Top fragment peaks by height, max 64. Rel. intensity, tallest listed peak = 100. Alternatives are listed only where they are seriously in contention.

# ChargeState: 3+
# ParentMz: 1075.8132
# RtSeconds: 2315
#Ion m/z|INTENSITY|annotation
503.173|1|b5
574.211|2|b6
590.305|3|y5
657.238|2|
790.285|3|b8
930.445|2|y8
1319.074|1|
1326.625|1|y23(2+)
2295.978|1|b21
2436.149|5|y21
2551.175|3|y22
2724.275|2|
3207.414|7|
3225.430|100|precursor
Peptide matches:
1. SDGNEATDPNTAQVWAEHSVWPQDPGFNR (confidence 0.60)
2. another sequence or form (confidence 0.40)
Measured neutral mass: 3224.418 Da

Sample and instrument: Sampled organism(s): Caulobacter vibrioides NA1000. Recorded for this sample: strain: NA1000; material: whole cells. Proteins were subjected to digestion with trypsin. The instrument used was timsTOF Pro.